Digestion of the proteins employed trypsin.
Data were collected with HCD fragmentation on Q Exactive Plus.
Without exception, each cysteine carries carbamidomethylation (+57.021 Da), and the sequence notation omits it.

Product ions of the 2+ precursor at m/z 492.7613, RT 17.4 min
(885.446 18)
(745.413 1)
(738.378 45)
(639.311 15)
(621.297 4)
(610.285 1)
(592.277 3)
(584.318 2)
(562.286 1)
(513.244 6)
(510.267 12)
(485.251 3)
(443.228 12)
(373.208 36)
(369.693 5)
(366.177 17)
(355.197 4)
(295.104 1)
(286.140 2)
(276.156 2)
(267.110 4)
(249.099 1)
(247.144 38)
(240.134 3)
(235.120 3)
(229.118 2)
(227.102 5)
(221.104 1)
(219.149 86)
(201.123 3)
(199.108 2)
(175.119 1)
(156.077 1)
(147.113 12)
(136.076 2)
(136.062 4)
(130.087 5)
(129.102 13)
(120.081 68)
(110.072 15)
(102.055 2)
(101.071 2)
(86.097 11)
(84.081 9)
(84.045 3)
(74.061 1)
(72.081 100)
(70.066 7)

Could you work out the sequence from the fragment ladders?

A neutral mass of 983.508 Da follows from the precursor at m/z 492.7613 with charge 2+.

y series from the C-terminal end, starting value H2O + H+ (19.018):
y1 147.113: +128.095 = K
y2 276.156: +129.043 = E
y3 373.208: +97.052 = P
y4 510.267: +137.059 = H
y5 639.311: +129.044 = E
y6 738.378: +99.067 = V
y7 885.446: +147.068 = F
Remaining mass between the last y ion and MH+: 99.07 = V

The match is the peptide VFVEHPEK. Its calculated mass is 983.508 Da.

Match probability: 99%
Peak labels:
mz,ion
70.066,imm P
72.081,imm V
84.045,imm E-H2O
84.081,imm K-NH3
102.055,imm E
110.072,imm H
120.081,imm F
129.102,y1-H2O
130.087,y1-NH3
147.113,y1
199.108,internal-PE-CO
201.123,internal-VE-CO
219.149,a2
227.102,internal-PE
229.118,internal-VE
235.120,internal-HP
247.144,b2
249.099,internal-EH-H2O
267.110,internal-EH
276.156,y2
355.197,y3-H2O
366.177,internal-VEH
369.693,y6^2
373.208,y3
443.228,y7^2
510.267,y4
513.244,internal-FVEH
621.297,y5-H2O
639.311,y5
738.378,y6
885.446,y7